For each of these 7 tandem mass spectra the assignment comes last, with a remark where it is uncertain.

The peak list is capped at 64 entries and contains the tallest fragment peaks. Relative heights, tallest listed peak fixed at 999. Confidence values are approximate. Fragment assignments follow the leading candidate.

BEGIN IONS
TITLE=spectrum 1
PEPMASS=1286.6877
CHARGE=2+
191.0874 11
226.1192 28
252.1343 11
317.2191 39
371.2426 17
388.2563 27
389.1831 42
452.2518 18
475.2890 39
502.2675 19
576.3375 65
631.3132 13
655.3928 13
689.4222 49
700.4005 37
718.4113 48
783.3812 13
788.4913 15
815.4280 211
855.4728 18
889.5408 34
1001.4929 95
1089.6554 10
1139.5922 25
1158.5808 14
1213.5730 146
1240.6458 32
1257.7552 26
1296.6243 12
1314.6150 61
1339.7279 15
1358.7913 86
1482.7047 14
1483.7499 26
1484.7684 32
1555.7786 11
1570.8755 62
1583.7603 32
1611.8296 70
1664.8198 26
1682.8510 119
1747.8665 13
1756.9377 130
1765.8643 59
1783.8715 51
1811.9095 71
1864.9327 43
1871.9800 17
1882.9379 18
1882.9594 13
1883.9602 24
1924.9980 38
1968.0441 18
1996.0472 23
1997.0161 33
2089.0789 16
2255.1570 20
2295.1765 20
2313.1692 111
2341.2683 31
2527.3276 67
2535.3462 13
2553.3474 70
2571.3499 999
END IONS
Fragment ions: 317.2191: y3; 388.2563: y4; 475.2890: y5; 576.3375: y6; 689.4222: y7; 700.4005: b6; 783.3812: b15-H2O^2; 788.4913: y8; 815.4280: b7; 889.5408: y9; 1001.4929: b9; 1089.6554: y11; 1213.5730: b11; 1257.7552: y13; 1314.6150: b12; 1358.7913: y14; 1482.7047: b14; 1570.8755: y16; 1583.7603: b15; 1664.8198: b16-H2O; 1756.9377: y18; 1765.8643: b17-H2O; 1783.8715: b17; 1864.9327: b18-H2O; 1871.9800: y19; 1882.9379: b18; 2255.1570: b22; 2341.2683: y23; 2571.3499: parent
Sequences that fit:
  TELSLRN[+0.9840]GEPDTPATVTVITSAGIK as its M+1 isotope, probability 0.90
Calculated mass: 2570.3439 Da
Protein's organism: Streptomyces rimosus

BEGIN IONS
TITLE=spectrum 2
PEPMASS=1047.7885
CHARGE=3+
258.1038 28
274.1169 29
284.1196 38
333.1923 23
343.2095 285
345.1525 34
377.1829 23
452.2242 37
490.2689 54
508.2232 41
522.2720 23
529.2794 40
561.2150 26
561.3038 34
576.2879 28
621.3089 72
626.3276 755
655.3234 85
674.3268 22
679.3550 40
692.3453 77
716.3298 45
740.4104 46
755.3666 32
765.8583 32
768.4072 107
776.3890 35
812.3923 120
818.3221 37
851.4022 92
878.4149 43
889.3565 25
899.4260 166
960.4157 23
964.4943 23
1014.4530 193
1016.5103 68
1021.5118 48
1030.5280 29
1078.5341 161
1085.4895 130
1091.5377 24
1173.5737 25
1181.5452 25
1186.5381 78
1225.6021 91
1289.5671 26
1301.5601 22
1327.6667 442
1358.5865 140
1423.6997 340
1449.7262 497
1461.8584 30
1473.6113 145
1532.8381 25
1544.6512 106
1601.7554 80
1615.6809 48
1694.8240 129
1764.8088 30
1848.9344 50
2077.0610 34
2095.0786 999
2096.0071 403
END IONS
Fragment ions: 343.2095: y3; 529.2794: y5; 626.3276: y6; 755.3666: y7; 812.3923: y8; 899.4260: y9; 1014.4530: y10; 1085.4895: y11; 1186.5381: y12; 1301.5601: y13; 1358.5865: y14; 1473.6113: y15; 1544.6512: y16; 1615.6809: y17
Sequences that fit:
  AM[+15.9949]AAYLAGESTDAGEAAADGDTADSGEPGEPAR as its M+1 isotope, probability 0.90
Calculated mass: 3139.3160 Da
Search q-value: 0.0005
Protein's organism: Streptomyces rimosus

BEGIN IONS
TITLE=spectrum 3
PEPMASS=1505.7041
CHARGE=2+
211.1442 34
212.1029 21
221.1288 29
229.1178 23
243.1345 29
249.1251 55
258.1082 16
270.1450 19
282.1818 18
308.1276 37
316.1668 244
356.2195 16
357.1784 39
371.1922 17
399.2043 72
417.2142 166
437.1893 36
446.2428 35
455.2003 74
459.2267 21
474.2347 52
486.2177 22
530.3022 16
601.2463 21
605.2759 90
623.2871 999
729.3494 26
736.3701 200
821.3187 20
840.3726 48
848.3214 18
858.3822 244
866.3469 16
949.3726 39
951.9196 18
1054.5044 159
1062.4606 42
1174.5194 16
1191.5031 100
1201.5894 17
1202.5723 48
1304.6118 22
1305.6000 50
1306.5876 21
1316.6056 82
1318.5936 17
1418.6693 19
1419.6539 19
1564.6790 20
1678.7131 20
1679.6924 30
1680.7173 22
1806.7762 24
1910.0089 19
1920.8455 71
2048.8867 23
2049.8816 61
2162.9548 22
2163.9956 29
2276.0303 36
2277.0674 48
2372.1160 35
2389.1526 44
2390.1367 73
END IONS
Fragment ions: 211.1442: LP internal; 221.1288: FT-CO internal; 229.1178: b2; 243.1345: LE internal; 249.1251: FT internal; 258.1082: QE internal; 282.1818: LPA internal; 308.1276: y3; 316.1668: PAF internal; 356.2195: LEI internal; 357.1784: b3; 371.1922: LQE internal; 417.2142: PAFT internal; 437.1893: y4-H2O; 455.2003: y4; 459.2267: PVFD internal; 474.2347: PAFTG internal; 486.2177: b4; 601.2463: b5; 605.2759: y6-H2O; 623.2871: y6; 729.3494: b6; 736.3701: y7; 840.3726: b7-H2O; 858.3822: b7; 951.9196: b16-NH3^2; 1054.5044: b9; 1201.5894: b10; 1316.6056: b11; 1318.5936: y23-H2O^2; 1678.7131: b14; 1806.7762: b15; 2048.8867: b17
Sequences that fit:
  DLQEDKEPVFDSC[+57.0215]DQLEILLPAFTGM, probability 0.99
Calculated mass: 3009.3987 Da
Precursor error: -1.7 ppm
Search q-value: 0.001
Protein's organism: Streptomyces rimosus

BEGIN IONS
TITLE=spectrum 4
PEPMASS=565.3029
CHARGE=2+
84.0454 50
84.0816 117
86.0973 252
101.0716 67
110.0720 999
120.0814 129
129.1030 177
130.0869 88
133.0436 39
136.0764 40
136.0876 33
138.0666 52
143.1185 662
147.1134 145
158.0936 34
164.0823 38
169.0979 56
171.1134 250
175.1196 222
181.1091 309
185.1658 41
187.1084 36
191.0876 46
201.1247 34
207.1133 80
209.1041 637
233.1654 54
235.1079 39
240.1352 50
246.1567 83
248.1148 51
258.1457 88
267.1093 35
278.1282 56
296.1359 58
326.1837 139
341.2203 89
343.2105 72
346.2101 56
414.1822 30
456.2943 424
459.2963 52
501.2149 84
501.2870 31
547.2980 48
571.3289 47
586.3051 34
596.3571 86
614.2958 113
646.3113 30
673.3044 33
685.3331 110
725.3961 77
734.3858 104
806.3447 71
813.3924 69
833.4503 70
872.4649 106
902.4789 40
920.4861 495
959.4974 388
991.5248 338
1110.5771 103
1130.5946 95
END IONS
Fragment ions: 84.0454: immonium E-H2O; 84.0816: immonium K-NH3; 86.0973: immonium L/I; 101.0716: immonium Q; 110.0720: immonium H; 120.0814: immonium F; 129.1030: y1-H2O; 130.0869: y1-NH3; 143.1185: a2; 147.1134: y1; 171.1134: b2; 240.1352: b3-H2O; 258.1457: b3; 346.2101: y3; 459.2963: y4; 501.2149: SFEH internal; 596.3571: y5; 725.3961: y6; 872.4649: y7; 959.4974: y8
Sequences that fit:
  AVSFEHLAQK, probability 0.99
Calculated mass: 1128.5928 Da
Precursor error: -1.3 ppm
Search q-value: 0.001
Protein's organism: Streptomyces rimosus

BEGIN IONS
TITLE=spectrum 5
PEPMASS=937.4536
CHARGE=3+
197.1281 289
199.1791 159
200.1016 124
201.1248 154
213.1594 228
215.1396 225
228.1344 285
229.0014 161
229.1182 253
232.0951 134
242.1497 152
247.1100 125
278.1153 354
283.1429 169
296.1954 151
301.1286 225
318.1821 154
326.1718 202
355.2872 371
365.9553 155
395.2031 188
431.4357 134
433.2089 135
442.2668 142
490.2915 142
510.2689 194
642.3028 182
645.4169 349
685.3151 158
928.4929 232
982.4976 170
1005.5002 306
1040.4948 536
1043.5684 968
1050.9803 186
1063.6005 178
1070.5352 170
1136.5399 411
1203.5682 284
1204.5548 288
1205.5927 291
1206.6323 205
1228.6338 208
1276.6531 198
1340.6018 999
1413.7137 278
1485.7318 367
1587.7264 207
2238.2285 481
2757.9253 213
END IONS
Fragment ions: 247.1100: y4-NH3^2; 278.1153: b3; 318.1821: GFI internal; 395.2031: y3; 433.2089: ADVF internal; 1040.4948: y9; 1050.9803: y19^2; 1203.5682: y10; 1204.5548: b13-H2O; 1340.6018: y11
Sequences that fit:
  GYGFIAVDGGADVFVHYSAIQMDGYR as its M+2 isotope, probability 0.60

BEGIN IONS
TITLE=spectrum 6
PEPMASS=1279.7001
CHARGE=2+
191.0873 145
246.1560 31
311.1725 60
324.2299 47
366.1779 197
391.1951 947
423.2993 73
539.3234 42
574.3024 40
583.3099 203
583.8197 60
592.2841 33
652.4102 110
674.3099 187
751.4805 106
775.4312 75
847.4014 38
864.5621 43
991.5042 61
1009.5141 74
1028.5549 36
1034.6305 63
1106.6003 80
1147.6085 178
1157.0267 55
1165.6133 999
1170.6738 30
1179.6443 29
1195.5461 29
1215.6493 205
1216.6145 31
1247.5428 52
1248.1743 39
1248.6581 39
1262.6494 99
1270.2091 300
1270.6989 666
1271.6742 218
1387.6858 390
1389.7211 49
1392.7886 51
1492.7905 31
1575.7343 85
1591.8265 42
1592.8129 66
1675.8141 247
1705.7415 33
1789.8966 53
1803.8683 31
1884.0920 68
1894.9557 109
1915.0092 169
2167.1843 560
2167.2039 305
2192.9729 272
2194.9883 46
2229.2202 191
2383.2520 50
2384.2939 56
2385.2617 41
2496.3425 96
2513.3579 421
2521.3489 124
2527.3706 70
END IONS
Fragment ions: 311.1725: b3-H2O; 324.2299: PLL internal; 391.1951: y3; 423.2993: PLLV internal; 539.3234: b5; 652.4102: b6; 674.3099: y6; 751.4805: b7; 847.4014: y15^2; 864.5621: b8; 1028.5549: y9; 1034.6305: b10-H2O; 1106.6003: y20-NH3^2; 1147.6085: y10-H2O; 1165.6133: y10; 1262.6494: y11-H2O; 1270.2091: parent-H2O^2; 1270.6989: parent-NH3^2; 1392.7886: b13; 1575.7343: y14-NH3; 1592.8129: y14; 1675.8141: y15-H2O; 1789.8966: y16-NH3; 1884.0920: b17; 2167.1843: b20; 2229.2202: y20; 2383.2520: b22
Sequences that fit:
  VTQPLLVLTSPQDHVVRPADSER as its M+1 isotope, probability 0.90
Calculated mass: 2556.3660 Da
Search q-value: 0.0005
Protein's organism: Streptomyces rimosus

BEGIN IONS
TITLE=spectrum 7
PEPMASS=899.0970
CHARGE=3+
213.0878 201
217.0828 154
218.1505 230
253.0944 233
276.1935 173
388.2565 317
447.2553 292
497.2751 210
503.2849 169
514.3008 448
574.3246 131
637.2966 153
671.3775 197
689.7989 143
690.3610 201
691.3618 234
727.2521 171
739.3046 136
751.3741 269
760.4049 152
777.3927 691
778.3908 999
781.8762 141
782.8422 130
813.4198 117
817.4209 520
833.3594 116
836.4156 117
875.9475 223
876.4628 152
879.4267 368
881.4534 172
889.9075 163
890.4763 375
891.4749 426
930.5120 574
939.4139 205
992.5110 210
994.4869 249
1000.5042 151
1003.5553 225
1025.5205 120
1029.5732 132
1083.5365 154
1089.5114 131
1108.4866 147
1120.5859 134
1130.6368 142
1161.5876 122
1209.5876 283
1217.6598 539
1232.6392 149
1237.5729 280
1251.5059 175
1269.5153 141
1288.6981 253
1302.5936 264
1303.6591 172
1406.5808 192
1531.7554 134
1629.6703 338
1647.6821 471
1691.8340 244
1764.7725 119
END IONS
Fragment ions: 218.1505: y2; 388.2565: y4; 503.2849: y5; 574.3246: y6; 727.2521: b6; 739.3046: b13^2; 760.4049: y7; 782.8422: b14^2; 817.4209: y8; 833.3594: b15^2; 930.5120: y9; 939.4139: b8; 1029.5732: y10; 1130.6368: y11; 1209.5876: y23-H2O^2; 1217.6598: y12; 1251.5059: b11-H2O; 1269.5153: b11; 1288.6981: y13; 1406.5808: b12; 1647.6821: b15-H2O; 1764.7725: b16
Sequences that fit:
  EESEHDVIENSHASTVLGWADGLAK as its M+1 isotope, probability 0.99
Calculated mass: 2693.2569 Da
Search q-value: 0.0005
Protein's organism: Streptomyces rimosus

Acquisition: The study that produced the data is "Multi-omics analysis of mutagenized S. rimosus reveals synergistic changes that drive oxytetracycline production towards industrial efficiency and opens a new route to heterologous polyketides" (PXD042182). Derived from Streptomyces rimosus subsp. rimosus. Multi-omics comparison of wild-type Streptomyces rimosus with a classical-mutagenesis oxytetracycline hyperproducer, and a derivative in which the oxytetracycline cluster was deleted, grown in mannitol minimal medium. Label-free proteomes were taken during the oxytetracycline production phase (24 h) in biological triplicates. The runs here are MaxQuant peak-list partitions that each contain spectra from all samples. Proteins were subjected to digestion with trypsin. Spectra from Q Exactive HF. Multiply charged fragments may be listed at their singly charged m/z, since the data were charge-deconvoluted.